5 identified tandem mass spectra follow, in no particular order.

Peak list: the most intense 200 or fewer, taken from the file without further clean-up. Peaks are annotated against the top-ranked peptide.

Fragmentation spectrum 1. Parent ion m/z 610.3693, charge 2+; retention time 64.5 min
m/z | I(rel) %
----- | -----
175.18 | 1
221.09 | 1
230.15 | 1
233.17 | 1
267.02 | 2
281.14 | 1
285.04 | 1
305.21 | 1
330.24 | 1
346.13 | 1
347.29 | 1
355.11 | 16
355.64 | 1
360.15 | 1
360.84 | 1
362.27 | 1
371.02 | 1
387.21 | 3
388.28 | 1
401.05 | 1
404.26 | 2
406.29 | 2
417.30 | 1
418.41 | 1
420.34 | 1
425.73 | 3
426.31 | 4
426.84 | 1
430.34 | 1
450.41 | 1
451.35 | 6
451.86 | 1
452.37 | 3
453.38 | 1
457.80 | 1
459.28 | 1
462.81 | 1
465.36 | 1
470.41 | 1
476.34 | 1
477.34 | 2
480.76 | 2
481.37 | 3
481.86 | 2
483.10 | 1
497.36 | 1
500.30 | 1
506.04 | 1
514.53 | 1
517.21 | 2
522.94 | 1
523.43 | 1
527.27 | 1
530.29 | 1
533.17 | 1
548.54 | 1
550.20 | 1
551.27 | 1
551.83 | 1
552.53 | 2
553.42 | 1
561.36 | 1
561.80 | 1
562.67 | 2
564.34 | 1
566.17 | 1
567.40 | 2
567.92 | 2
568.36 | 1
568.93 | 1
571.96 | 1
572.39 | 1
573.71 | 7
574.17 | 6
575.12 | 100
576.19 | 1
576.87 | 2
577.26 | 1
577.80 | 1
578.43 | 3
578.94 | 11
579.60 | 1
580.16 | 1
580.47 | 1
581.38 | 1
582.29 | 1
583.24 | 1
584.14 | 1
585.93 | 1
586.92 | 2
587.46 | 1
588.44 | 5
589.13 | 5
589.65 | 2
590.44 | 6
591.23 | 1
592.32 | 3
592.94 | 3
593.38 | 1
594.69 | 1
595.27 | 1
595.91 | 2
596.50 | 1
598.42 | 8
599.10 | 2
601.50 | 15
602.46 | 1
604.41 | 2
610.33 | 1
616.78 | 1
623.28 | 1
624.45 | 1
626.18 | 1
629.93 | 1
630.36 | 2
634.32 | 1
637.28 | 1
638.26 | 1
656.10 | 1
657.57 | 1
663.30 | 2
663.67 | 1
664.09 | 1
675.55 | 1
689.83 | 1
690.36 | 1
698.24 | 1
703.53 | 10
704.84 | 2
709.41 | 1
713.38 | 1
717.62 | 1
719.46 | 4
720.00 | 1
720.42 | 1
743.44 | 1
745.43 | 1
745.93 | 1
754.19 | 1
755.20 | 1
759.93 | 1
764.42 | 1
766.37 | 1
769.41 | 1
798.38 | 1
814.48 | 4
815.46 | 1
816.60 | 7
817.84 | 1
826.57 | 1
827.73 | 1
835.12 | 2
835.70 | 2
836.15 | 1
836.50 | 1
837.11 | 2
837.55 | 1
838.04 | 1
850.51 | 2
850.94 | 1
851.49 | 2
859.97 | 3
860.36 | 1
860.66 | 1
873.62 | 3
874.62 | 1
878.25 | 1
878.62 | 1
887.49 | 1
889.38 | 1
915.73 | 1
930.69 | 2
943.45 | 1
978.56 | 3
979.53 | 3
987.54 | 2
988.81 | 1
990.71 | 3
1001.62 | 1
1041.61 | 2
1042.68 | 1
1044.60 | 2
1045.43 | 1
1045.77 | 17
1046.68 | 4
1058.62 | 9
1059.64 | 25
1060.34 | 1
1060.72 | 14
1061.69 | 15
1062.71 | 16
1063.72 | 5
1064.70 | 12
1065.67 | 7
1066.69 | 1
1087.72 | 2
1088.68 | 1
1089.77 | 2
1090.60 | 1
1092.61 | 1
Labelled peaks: 404.26 y4, 814.48 y8, 406.29 b1, 477.34 b2, 590.44 b3, 703.53 b4, 816.60 b5, 873.62 b6, 1045.77 b8, 387.21 y4-NH3, 601.50 parent-H2O++, 815.46 y8 13C, 874.62 b6 13C, 1046.68 b8 13C
Assignment: [+304.2071]-TALILGGDR - probable, 90%
Share of listed intensity explained: 14% | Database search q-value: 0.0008

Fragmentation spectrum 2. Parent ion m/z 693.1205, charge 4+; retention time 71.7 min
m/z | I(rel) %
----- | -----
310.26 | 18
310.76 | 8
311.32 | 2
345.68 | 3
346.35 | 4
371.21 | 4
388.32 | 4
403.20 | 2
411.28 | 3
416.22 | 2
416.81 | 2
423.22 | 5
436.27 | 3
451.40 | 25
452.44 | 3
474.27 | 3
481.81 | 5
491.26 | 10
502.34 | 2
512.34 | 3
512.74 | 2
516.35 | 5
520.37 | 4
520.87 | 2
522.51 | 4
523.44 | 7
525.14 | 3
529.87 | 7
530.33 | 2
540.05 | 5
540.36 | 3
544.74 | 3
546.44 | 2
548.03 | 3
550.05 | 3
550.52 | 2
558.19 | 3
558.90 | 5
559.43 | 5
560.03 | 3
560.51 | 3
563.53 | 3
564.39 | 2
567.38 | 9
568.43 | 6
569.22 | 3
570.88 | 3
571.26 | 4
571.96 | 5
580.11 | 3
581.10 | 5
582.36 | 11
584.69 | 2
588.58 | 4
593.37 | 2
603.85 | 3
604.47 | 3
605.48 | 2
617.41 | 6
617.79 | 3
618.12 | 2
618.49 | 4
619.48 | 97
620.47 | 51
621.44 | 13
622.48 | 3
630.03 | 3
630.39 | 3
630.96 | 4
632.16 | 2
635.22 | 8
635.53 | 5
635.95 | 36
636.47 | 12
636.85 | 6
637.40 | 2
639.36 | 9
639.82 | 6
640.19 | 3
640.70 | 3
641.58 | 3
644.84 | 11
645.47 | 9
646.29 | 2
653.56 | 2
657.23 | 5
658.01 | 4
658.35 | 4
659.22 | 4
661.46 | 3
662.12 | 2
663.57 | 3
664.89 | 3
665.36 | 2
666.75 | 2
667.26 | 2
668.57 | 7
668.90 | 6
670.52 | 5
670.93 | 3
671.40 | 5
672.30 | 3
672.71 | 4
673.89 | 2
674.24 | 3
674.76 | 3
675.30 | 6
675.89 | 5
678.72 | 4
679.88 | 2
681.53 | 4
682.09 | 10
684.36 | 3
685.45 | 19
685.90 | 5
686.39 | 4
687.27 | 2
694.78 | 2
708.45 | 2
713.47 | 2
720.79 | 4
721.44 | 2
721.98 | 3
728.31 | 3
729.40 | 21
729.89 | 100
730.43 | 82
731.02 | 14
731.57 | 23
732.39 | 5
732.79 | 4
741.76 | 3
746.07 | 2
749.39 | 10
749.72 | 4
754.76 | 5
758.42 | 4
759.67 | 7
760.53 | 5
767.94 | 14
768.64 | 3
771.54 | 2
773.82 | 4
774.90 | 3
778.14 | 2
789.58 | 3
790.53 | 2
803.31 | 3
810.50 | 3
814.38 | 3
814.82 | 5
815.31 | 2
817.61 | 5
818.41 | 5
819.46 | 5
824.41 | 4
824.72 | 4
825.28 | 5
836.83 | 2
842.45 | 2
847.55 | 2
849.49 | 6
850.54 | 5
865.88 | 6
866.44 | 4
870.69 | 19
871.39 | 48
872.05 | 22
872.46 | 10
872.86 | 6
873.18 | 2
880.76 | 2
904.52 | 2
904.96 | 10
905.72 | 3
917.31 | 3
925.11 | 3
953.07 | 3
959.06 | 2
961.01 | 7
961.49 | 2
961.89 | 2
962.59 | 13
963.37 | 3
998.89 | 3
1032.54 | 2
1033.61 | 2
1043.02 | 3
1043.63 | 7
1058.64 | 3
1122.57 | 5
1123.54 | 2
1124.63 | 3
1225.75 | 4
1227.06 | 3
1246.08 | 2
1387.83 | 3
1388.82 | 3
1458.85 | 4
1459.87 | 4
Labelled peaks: 451.40 y1, 685.45 y3, 639.36 y5++, 767.94 y7++, 904.96 y9++, 491.26 b2, 849.49 b5, 962.59 b6, 1122.57 b7, 452.44 y1 13C, 1123.54 b7 13C
Assignment: [+304.2071]-GEPTC[+57.0215]LC[+57.0215]IEQC[+57.0215]K[+304.2071]PHK[+304.2071] - probable, 90%
Share of listed intensity explained: 9% | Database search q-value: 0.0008

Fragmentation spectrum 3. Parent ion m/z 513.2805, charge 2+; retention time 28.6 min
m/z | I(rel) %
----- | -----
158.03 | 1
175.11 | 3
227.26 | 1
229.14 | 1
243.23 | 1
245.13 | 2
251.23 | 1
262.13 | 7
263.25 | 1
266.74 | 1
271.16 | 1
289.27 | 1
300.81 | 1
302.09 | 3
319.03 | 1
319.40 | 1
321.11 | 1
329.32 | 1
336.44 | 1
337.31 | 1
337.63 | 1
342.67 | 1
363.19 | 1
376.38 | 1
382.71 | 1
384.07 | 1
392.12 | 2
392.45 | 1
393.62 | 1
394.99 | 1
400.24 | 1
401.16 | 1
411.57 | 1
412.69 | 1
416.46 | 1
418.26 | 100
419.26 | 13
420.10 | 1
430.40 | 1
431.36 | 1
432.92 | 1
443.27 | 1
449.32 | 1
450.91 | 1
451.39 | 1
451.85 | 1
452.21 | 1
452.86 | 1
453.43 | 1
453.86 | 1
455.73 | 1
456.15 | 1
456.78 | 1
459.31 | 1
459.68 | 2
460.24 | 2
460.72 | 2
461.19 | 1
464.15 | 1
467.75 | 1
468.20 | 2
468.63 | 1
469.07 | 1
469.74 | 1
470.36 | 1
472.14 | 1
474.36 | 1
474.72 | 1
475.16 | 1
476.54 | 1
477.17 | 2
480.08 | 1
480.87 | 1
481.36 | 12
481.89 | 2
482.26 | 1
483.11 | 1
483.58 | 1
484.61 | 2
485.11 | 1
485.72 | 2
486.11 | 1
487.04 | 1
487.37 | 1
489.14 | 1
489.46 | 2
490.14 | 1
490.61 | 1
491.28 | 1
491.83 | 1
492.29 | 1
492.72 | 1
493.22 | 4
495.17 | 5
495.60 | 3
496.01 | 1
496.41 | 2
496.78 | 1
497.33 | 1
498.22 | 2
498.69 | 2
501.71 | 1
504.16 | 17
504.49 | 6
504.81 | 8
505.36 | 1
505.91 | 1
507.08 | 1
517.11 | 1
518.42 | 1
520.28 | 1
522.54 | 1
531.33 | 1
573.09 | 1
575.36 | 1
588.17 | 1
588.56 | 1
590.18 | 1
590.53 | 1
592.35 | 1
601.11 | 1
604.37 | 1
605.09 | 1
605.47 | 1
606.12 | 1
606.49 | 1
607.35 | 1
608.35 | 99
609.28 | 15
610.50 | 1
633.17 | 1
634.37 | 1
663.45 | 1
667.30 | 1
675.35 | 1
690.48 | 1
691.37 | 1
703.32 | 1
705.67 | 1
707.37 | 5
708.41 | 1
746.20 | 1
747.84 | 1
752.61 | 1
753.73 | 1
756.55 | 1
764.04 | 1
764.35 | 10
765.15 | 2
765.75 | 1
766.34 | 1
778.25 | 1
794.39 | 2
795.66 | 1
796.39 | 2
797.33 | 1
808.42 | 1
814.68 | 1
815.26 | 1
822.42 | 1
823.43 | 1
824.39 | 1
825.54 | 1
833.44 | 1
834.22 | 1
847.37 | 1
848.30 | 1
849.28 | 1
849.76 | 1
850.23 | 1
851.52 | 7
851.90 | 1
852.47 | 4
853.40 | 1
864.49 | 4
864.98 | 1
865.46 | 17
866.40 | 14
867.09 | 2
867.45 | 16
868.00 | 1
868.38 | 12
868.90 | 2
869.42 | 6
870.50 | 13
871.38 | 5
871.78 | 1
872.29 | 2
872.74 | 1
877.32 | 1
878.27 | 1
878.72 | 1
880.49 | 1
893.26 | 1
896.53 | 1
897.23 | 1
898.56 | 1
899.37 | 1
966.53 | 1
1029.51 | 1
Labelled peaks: 175.11 y1, 262.13 y2, 418.26 y4, 392.12 b1, 493.22 b2, 608.35 b3, 707.37 b4, 764.35 b5, 851.52 b6, 302.09 y3-NH3, 504.16 parent-H2O++, 419.26 y4 13C, 609.28 b3 13C, 708.41 b4 13C
Assignment: [+304.2071]-STDVGSR - confident, 99%
Share of listed intensity explained: 52% | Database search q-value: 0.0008

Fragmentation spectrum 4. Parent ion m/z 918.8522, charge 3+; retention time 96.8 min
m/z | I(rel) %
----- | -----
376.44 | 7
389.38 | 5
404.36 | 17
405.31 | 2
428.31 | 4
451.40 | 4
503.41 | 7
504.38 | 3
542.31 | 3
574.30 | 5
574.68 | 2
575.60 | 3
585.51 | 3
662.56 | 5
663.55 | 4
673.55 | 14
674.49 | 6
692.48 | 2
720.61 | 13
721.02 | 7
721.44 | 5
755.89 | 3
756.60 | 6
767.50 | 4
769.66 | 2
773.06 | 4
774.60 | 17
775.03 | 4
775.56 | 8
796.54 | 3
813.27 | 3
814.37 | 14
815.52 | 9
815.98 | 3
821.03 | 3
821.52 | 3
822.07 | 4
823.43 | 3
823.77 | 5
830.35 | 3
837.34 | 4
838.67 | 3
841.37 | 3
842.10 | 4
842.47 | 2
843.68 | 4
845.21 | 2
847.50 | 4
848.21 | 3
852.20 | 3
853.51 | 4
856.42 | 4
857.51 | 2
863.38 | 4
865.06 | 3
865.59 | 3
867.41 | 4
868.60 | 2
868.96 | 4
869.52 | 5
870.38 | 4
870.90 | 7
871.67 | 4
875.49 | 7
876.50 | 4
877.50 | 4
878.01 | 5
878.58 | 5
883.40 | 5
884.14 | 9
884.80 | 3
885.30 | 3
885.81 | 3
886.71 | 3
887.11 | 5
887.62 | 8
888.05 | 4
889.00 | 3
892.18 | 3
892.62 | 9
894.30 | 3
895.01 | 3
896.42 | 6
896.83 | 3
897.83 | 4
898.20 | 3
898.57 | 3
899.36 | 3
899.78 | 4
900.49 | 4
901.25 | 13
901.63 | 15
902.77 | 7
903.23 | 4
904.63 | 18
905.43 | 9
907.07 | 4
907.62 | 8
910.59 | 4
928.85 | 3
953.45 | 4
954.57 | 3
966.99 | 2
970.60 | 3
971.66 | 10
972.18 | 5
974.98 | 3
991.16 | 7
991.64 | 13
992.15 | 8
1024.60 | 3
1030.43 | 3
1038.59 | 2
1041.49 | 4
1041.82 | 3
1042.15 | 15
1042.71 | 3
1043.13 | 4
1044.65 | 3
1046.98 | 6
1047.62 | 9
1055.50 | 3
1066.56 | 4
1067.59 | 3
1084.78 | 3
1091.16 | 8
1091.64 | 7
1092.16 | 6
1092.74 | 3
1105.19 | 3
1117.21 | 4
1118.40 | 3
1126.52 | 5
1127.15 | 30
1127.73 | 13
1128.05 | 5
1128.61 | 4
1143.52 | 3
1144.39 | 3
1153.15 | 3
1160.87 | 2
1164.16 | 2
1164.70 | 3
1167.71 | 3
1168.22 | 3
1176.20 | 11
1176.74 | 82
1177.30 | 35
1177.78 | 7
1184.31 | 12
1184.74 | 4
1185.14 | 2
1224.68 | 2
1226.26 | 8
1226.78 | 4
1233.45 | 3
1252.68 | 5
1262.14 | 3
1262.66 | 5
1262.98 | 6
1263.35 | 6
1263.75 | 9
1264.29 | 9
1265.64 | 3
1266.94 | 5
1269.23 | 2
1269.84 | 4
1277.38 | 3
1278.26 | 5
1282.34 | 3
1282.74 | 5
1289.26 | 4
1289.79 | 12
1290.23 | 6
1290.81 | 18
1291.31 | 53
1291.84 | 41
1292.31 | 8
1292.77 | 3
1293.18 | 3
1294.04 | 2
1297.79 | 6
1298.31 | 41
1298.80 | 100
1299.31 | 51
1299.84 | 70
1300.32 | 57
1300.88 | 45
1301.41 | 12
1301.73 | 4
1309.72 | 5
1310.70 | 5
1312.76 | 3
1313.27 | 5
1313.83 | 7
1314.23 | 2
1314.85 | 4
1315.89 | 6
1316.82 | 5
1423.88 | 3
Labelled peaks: 814.37 y7, 970.60 y8, 1269.84 y10, 720.61 y12++, 1176.20 y21++, 404.36 b1, 503.41 b2, 673.55 b4, 774.60 b5, 1315.89 b10, 1290.81 b21++, 884.14 b14-H2O++, 405.31 b1 13C, 674.49 b4 13C, 815.52 y7 13C, 1316.82 b10 13C
Assignment: [+304.2071]-VVAVTPTTLELGWLRPQAEVDR - probable, 90%
Share of listed intensity explained: 10% | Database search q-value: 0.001

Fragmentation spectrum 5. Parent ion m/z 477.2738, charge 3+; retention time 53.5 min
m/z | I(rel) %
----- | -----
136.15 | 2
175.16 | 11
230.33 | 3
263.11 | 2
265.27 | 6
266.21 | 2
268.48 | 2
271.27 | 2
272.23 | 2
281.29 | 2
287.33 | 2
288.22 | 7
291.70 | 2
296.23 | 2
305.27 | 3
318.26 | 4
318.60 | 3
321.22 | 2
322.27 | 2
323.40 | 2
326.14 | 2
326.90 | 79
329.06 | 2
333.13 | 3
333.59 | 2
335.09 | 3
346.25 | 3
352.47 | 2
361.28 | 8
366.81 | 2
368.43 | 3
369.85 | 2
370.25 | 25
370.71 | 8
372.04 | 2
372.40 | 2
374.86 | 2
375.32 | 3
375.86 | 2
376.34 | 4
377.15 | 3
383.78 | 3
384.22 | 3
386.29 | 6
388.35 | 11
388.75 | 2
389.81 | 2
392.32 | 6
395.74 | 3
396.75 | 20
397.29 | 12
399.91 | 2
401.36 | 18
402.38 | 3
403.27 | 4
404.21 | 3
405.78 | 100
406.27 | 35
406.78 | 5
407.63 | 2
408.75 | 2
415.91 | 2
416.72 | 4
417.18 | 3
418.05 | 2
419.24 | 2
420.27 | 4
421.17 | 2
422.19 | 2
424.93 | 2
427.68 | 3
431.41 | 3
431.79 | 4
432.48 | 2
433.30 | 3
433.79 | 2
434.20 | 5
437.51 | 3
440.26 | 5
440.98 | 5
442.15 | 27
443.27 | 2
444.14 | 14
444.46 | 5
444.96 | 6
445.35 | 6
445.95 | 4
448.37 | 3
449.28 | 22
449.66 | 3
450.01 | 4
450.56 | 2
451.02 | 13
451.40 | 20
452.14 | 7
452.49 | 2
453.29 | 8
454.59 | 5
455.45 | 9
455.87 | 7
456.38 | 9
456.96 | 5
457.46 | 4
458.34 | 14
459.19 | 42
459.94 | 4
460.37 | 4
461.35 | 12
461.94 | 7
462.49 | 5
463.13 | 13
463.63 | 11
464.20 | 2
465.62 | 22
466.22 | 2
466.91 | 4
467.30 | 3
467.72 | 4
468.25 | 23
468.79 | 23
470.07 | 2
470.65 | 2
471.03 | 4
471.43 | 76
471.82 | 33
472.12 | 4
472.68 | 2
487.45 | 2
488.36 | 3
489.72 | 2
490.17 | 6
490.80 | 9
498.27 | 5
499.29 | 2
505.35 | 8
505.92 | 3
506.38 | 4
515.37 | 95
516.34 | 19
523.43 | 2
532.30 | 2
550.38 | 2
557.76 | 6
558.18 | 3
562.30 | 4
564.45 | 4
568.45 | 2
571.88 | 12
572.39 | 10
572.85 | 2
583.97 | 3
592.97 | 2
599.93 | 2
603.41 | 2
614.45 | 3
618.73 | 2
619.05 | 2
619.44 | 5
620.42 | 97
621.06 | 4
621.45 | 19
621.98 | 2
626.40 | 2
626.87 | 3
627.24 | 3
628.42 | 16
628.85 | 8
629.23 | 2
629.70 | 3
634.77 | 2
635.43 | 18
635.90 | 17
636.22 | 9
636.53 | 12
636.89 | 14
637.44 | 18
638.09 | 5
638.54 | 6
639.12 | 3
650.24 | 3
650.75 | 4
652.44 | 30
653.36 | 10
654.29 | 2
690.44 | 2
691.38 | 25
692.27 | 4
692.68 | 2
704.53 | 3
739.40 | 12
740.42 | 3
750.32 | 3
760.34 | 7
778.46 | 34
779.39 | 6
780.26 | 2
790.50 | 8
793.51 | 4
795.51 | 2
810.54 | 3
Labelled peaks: 175.16 y1, 288.22 y2, 401.36 y3, 515.37 y4, 652.44 y5, 326.90 y5++, 739.40 y6, 370.25 y6++, 810.54 y7, 405.78 y7++, 463.63 y8++, 392.32 b1, 505.35 b2, 620.42 b3, 691.38 b4, 778.46 b5, 458.34 b6++, 571.88 b8++, 628.42 b9++, 635.43 y5-NH3, 449.28 b6-H2O++, 471.43 parent-H2O+++, 402.38 y3 13C, 516.34 y4 13C, 653.36 y5 13C, 692.27 b4 13C, 740.42 y6 13C, 779.39 b5 13C
Assignment: [+304.2071]-SLDASHNLLR - confident, 99%
Share of listed intensity explained: 45% | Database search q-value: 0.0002

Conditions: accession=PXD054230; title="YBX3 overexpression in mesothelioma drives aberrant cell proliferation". The sample was prepared from Homo sapiens. The study examines changes in RNA-binding proteins in malignant pleural mesothelioma using orthogonal organic phase separation (OOPS). Interfaces (RNA-bound proteins) and inputs (total proteome) of three patient-derived mesothelioma cell lines and healthy primary control cells grown under standard conditions were TMT-multiplexed and analysed, with each deposited result covering all cell lines. Recorded for this sample: material: cultured cells; extract: OOPS interface (RNA-bound proteins); mixed conditions: mesothelioma patient-derived cell lines 7T, 8T, 13T and healthy primary control cells. Protein cleavage by trypsin. For these measurements the instrument was Orbitrap Fusion Lumos and fragmentation was done by CID. Fragment tolerance: 0.5 m/z.